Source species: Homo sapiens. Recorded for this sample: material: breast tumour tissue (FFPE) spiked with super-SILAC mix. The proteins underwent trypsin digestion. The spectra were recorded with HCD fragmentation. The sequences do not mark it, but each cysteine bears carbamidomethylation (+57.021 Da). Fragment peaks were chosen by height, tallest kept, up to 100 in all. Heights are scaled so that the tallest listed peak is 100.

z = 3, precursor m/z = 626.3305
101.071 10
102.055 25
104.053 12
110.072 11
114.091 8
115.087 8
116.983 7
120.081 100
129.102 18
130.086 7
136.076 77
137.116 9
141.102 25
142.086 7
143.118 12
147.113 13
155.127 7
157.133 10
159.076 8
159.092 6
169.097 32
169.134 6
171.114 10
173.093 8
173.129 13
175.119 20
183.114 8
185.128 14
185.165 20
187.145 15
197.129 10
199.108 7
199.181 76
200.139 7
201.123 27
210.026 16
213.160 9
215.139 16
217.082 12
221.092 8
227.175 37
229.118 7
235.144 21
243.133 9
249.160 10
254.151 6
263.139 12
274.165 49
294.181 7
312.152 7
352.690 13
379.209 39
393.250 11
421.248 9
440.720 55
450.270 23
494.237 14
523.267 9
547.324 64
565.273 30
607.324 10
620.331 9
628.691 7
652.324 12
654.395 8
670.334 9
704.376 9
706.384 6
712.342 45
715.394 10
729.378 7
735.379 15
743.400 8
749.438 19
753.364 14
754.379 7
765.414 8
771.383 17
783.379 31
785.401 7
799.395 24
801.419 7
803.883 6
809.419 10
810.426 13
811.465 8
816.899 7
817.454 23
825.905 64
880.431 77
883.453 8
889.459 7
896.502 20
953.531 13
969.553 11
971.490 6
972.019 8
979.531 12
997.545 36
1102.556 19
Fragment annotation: 175.119 -> y1 +R, 379.209 -> y3 +FG, 494.237 -> y4 +D, 565.273 -> y5 +A, 712.342 -> y6 +F, 783.379 -> y7 +A, 880.431 -> y8 +P, 440.720 -> y8++, 825.905 -> y15++, 227.175 -> b2 +IL, 749.438 -> b7, 896.502 -> b8 +F, 997.545 -> b9 +T, 816.899 -> y15-H2O++, 979.531 -> b9-H2O, 199.181 -> a2, 969.553 -> a9, 620.331 -> p-H2O+++, 670.334 -> internal PRGPDF, 120.081 -> F immonium
Best candidate: ILPRGPDFTPAFADFGR
Match confidence: high, 99%
Calculated monoisotopic mass: 1875.9632 Da; Bond coverage: 10 of 16; Observed mass: 1875.970 Da; Order not fixed by the main ion series: P3-D7, F15-G16